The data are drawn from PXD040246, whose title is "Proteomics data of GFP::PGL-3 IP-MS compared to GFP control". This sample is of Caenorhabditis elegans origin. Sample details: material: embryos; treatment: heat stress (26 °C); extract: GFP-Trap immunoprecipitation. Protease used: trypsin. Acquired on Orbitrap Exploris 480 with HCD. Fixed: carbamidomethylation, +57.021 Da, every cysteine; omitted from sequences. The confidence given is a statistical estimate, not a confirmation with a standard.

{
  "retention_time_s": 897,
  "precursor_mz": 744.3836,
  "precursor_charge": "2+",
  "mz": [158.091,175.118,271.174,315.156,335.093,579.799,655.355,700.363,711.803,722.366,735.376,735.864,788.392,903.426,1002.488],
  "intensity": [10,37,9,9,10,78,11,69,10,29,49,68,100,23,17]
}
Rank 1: ITDRVDGNQSNLR
Assignment confidence: probable, 90%
PTMs: none
Formula: C59H102N22O23
Calculated monoisotopic mass: 1486.7488 Da
Precursor mass error: +2.6 ppm
Bonds covered: 5 of 12
Species: Caenorhabditis elegans
Order not fixed by the main ion series: I1-D3, G7-L12
Fragment ions: 175.118 y1; 788.392 y7; 903.426 y8; 1002.488 y9; 579.799 y10++; 700.363 b6; 158.091 y1-NH3; 271.174 y2-NH3; 735.376 precursor-H2O++; 735.864 precursor-NH3++